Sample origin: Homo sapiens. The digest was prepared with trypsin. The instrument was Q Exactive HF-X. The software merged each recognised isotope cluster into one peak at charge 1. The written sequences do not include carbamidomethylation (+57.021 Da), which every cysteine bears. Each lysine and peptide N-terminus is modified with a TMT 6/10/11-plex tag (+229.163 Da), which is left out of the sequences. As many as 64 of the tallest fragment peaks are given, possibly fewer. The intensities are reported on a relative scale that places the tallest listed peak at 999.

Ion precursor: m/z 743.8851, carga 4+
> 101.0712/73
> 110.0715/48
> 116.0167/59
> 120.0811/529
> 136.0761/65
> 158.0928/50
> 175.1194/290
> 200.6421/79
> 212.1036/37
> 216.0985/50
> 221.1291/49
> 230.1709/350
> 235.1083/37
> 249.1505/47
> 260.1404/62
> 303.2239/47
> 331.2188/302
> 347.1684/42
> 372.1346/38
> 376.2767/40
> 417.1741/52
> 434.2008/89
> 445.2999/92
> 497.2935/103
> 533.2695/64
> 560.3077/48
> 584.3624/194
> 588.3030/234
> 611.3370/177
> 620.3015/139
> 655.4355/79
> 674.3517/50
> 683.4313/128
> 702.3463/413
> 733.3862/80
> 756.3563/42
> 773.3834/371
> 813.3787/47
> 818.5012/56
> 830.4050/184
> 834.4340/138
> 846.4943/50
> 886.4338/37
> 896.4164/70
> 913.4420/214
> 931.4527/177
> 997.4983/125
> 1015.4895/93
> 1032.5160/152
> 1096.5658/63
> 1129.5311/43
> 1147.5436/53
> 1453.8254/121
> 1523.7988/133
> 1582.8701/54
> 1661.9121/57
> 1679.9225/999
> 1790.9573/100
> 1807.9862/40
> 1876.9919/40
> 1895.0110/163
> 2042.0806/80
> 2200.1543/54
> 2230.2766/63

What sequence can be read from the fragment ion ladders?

The neutral mass calculated from the precursor m/z 743.8851 and charge 4+ is 2971.511 Da.

Start at 19.018 (water plus a proton) and follow the y series from the C-terminus:
y1 175.1194: +156.1016 = R
y3 347.1684: +172.0490 = a gap (could be D + G, in either order)
y4 434.2008: +87.0324 = S
y5 533.2695: +99.0687 = V
y6 620.3015: +87.0320 = S
y7 733.3862: +113.0847 = L/I
y8 834.4340: +101.0478 = T
y9 997.4983: +163.0643 = Y
y10 1096.5658: +99.0675 = V
y11 1453.8254: +357.2596 = K(+229.16)
y12 1582.8701: +129.0447 = E
y13 1679.9225: +97.0524 = P
y14 1807.9862: +128.0637 = Q
y15 1895.0110: +87.0248 = S
y16 2042.0806: +147.0696 = F
y18 2200.1543: +158.0737 = a gap (could be A + S, or G + T, in either order)
Beyond the last y ion, up to the whole peptide (MH+): 772.36 = an open gap

b ladder, read from the N-terminal end, beginning with a proton (1.007):
b1 331.2188: +330.2115 = T with the terminal +229.16
b3 588.3030: +257.0842 = a gap (could be C(+57.02) + P, or E + Q, in either order)
b4 702.3463: +114.0433 = N
b5 773.3834: +71.0371 = A
b6 830.4050: +57.0216 = G
b7 931.4527: +101.0477 = T

What the steps support is T[257.0842 Da]NAGTFSQPEKVYTLSVS[172.0490 Da]R; they leave the rest open. L stands for leucine or isoleucine, which have the same mass.

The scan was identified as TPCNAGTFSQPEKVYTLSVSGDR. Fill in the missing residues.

257.0842 = PC(cam) (calculated 257.083)
172.0490 = GD (calculated 172.048)
The peptide's calculated mass is 2971.512 Da.

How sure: 0.99
Assignments: 101.0712 = Imm-Q; 120.0811 = Imm-F; 136.0761 = Imm-Y; 158.0928 = y1-NH3; 175.1194 = y1; 216.0985 = SQ internal; 230.1709 = cleaved tag; 235.1083 = FS internal; 303.2239 = a1; 331.2188 = b1; 347.1684 = y3; 372.1346 = PCN internal; 417.1741 = y4-NH3; 434.2008 = y4; 533.2695 = y5; 560.3077 = a3; 584.3624 = PEK internal; 588.3030 = b3; 620.3015 = y6; 674.3517 = a4; 683.4313 = PEKV internal; 702.3463 = b4; 733.3862 = y7; 756.3563 = b5-NH3; 773.3834 = b5; 813.3787 = b6-NH3; 830.4050 = b6; 834.4340 = y8; 846.4943 = PEKVY internal; 913.4420 = b7-H2O; 931.4527 = b7; 997.4983 = y9; 1096.5658 = y10; 1147.5436 = b9-H2O; 1453.8254 = y11; 1582.8701 = y12; 1661.9121 = y13-H2O; 1679.9225 = y13; 1790.9573 = y14-NH3; 1807.9862 = y14; 1895.0110 = y15; 2042.0806 = y16; 2200.1543 = y18